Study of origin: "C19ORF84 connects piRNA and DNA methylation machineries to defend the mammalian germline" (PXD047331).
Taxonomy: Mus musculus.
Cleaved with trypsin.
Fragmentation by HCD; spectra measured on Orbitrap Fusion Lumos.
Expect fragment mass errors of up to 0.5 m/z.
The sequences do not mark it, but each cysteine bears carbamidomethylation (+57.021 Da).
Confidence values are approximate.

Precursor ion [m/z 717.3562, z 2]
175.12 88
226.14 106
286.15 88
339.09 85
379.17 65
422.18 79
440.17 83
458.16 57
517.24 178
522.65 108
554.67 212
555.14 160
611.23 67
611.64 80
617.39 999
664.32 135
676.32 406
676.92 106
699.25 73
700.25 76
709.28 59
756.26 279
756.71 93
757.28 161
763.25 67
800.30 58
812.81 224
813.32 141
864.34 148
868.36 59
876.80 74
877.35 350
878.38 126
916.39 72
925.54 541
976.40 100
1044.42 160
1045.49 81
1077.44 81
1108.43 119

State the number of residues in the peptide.
A total of 13 residues.

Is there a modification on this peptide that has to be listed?
Yes. The peptide carries the following: oxidation on M8.

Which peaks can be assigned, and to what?
y1 = 175.12 | b3-H2O = 339.09 | b4-H2O = 440.17 | b4 = 458.16 | y5 = 517.24 | y6 = 664.32 | prec-NH3++ = 709.28 | y7 = 763.25 | y8 = 877.35 | y8 iso1 = 878.38 | y9 = 976.40 | y10 = 1077.44

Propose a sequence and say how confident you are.
ELNTVNVM[+15.9949]PSASR, probability 99%

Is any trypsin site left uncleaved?
None.

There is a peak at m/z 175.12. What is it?
Ion: y1. m/z: 175.12. Corresponds to the last residue (R), charge 1+.

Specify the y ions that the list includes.
y1, y5, y6, y7, y8, y9 and y10.